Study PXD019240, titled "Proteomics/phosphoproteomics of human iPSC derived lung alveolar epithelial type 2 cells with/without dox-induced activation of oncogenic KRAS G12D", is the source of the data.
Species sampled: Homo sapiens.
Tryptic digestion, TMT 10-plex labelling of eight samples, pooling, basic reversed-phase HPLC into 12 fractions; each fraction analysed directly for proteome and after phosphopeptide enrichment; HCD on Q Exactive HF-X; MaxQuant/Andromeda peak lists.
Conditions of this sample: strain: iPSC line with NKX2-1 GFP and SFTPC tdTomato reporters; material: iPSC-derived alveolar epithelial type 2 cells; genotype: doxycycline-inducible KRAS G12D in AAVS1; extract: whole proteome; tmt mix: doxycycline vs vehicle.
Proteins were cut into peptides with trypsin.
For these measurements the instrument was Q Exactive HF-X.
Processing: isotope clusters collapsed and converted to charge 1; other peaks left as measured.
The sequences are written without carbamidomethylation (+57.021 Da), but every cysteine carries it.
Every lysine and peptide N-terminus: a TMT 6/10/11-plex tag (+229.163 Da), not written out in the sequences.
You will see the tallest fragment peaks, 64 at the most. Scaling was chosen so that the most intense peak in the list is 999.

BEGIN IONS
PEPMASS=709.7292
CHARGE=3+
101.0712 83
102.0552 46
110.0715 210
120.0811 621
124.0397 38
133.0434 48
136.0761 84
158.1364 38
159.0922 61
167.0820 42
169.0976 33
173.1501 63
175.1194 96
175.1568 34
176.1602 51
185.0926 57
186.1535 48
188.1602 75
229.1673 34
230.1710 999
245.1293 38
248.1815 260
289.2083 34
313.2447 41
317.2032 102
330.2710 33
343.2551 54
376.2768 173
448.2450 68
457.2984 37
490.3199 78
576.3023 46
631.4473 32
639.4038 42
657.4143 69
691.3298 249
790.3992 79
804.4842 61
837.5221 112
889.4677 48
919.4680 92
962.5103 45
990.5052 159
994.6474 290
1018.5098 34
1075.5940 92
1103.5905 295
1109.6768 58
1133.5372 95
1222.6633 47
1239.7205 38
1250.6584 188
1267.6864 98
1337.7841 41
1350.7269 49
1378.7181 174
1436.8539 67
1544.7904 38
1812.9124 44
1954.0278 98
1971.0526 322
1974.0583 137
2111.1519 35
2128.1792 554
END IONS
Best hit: SMQDVVEDFKNK
Match confidence: near certain
Also possible: -
Modified residues: only the fixed ones
Molecular formula: C85[13C]12H158N19[15N]3O28S
Calculated monoisotopic mass: 2126.1650 Da
Precursor error: +0.3 ppm
Matched intensity: 43%
Cleavages seen: 10 of 11
Source protein: Keratin, type II cytoskeletal 7 (KRT7, P08729)
Residues the ladder does not order: F9-K10
Ions assigned: 230.1710 -> whole tag, 120.0811 -> Imm-F, 994.6474 -> y4, 691.3298 -> b4, 376.2768 -> y1, 317.2032 -> b1, 1133.5372 -> b8, 101.0712 -> Imm-Q, 790.3992 -> b5, 490.3199 -> y2, 448.2450 -> b2, 1436.8539 -> y8, 1109.6768 -> y5, 889.4677 -> b6, 576.3023 -> b3, 102.0552 -> Imm-E, 1337.7841 -> y7, 1018.5098 -> b7, 289.2083 -> a1